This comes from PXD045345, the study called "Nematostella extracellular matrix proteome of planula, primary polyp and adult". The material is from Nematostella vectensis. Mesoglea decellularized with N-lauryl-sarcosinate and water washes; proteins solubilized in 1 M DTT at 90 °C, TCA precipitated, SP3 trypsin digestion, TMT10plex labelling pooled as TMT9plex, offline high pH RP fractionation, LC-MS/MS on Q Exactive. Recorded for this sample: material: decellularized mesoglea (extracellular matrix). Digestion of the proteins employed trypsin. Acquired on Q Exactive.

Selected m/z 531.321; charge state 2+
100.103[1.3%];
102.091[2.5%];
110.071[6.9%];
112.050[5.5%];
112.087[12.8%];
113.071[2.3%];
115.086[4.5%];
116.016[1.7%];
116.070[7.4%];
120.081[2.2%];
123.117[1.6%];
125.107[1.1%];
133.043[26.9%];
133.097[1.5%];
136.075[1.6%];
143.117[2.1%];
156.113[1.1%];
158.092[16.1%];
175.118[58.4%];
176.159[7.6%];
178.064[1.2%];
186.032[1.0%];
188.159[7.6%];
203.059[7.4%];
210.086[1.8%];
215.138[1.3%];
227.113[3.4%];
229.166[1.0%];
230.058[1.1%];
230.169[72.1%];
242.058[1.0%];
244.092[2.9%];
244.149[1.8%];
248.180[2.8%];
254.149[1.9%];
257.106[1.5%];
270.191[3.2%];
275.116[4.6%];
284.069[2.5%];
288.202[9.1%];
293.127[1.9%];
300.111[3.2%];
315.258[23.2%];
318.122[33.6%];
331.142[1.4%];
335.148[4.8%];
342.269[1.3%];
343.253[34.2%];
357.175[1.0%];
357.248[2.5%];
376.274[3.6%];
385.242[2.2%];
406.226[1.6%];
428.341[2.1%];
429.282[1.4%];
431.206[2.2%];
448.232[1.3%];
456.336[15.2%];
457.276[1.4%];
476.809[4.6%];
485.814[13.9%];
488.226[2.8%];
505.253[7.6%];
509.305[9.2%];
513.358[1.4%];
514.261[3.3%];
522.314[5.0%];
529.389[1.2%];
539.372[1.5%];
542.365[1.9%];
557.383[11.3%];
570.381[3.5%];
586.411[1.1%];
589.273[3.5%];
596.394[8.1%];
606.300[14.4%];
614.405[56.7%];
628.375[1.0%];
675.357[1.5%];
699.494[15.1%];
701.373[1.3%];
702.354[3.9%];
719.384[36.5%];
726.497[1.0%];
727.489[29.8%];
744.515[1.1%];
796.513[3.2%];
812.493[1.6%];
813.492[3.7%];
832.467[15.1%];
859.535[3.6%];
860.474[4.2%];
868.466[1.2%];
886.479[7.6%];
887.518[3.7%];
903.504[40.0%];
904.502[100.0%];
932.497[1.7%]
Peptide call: [+229.1629]-ILTGIC[+57.0215]R
Match confidence: secure
Alternatives: n/a
Share of listed intensity explained: 59% | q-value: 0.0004 | From protein: Small ribosomal subunit protein uS17 (NEMVEDRAFT_v1g239074, A7RL80) | Position in protein: 70-76 | Protein's organism: Nematostella vectensis | Measured neutral mass: 1060.627 Da
Ion assignments: 112.087 is imm(R-NH3), 133.043 is imm(C(cam)), 158.092 is y1-NH3, 175.118 is y1, 215.138 is int(LT), 230.169 is cleaved tag, 315.258 is a1, 318.122 is y2-NH3, 331.142 is int(GIC[+57.0215]), 335.148 is y2, 343.253 is b1, 385.242 is int(LTGI), 428.341 is a2, 431.206 is y3-NH3, 448.232 is y3, 456.336 is b2, 488.226 is y4-NH3, 505.253 is y4, 522.314 is precursor-H2O^2+, 529.389 is a3, 539.372 is b3-H2O, 557.383 is b3, 586.411 is a4, 589.273 is y5-NH3, 596.394 is b4-H2O, 606.300 is y5, 614.405 is b4, 699.494 is a5, 701.373 is y6-H2O, 702.354 is y6-NH3, 719.384 is y6, 727.489 is b5, 887.518 is b6